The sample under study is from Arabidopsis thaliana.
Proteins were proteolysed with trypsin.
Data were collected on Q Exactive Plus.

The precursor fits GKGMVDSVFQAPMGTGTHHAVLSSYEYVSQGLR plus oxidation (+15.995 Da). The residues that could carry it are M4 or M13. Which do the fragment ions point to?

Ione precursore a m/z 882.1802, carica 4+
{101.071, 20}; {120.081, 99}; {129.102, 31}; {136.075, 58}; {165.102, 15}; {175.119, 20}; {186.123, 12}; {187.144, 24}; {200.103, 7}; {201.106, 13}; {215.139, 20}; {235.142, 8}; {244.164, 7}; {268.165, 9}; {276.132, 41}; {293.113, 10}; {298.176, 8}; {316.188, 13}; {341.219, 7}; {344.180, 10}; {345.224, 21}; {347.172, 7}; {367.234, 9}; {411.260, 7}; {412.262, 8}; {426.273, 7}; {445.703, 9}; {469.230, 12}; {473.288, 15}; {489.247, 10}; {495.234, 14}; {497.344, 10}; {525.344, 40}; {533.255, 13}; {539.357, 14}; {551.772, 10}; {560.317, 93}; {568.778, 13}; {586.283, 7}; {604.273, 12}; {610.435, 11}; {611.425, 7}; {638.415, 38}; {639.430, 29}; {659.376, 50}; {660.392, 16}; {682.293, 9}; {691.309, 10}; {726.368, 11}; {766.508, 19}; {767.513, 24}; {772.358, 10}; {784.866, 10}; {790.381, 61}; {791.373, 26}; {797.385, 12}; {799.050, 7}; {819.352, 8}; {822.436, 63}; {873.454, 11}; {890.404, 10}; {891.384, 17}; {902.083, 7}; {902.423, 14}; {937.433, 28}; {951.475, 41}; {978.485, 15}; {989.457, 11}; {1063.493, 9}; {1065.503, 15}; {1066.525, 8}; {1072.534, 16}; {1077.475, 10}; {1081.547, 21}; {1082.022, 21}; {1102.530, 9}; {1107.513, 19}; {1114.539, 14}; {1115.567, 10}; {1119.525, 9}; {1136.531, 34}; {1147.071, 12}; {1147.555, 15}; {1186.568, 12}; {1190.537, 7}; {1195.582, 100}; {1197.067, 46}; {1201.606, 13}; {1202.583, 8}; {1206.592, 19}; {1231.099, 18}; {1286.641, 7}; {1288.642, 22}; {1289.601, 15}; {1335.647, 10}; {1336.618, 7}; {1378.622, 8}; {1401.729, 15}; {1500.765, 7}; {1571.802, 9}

The peptide is GKGM[+15.9949]VDSVFQAPMGTGTHHAVLSSYEYVSQGLR; the site is M4. Placement on M4 fits b9 at 937.433, b11 at 1136.531 and y22^2+ at 1195.582; placement on M13 does not.

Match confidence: firm
What each peak is:
y1 175.119
y3 345.224
y4 473.288
y5 560.317
y6 659.376
y7 822.436
y8 951.475
y9 1114.539
y10 1201.606
y11 1288.642
y13 1500.765
y14 1571.802
y20^2+ 1081.547
y21^2+ 1147.071
y22^2+ 1195.582
y22^3+ 797.385
y23^2+ 1231.099
b2 186.123
b5 489.247
b6 604.273
b7 691.309
b8 790.381
b9 937.433
b9^2+ 469.230
b10 1065.503
b10^2+ 533.255
b11 1136.531
b11^2+ 568.778
b22^2+ 1119.525
b24^2+ 1206.592
b26^3+ 902.083
b28^3+ 989.457
y20-H2O^2+ 1072.534
y22-H2O^2+ 1186.568
y24-NH3^2+ 1286.641
b8-H2O 772.358
int(QA) 200.103
int(FQ) 276.132
int(YE) 293.113
int(FQA) 347.172
Imm-Q 101.071
Imm-F 120.081
Imm-Y 136.075
b26^3+ 13C 902.423